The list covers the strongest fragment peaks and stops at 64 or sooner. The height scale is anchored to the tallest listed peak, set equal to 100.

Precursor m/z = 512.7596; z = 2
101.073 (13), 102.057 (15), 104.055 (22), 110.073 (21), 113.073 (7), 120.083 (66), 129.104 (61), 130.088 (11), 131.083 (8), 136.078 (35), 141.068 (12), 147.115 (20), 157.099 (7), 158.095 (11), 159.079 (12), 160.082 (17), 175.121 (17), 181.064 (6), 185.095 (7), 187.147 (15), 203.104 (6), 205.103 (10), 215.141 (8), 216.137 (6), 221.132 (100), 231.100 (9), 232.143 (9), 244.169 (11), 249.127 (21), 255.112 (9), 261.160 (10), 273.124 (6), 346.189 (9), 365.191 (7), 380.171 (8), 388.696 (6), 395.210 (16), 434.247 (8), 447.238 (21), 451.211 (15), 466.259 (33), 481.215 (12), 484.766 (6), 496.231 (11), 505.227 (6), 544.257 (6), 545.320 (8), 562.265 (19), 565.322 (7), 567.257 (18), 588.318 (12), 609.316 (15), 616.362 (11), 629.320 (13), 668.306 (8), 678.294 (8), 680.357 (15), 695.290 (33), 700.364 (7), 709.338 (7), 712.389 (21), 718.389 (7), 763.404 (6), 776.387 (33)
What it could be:
1. GTNAALMM[+15.9949]AK at M+1	highly likely, 85%
2. TFFTM[+15.9949]HPK	less likely, 10%
Molecular formula: C41H74N12O14S2; Bond coverage: 7 of 9; Measured neutral mass: 1023.505 Da (M+1 peak); Residues the ladder does not order: G1-T2, M8-A9
Annotation, assuming the first: immonium M 104.055; y1-H2O 129.104; y1-NH3 130.088; a2 131.083; b2-H2O 141.068; y1 147.115; b2 159.079; b3-H2O 255.112; b3 273.124; y3 365.191; y4 496.231; y5-CH4SO 545.320; y5 609.316; y6-CH4SO 616.362; y6 680.357

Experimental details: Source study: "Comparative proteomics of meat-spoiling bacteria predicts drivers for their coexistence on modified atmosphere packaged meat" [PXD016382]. Sample details: material: bacterial cells; medium: meat simulation medium; time: exponential growth phase. Enzymatic digestion was performed using trypsin. Fragmentation by HCD; spectra measured on Q Exactive HF-X.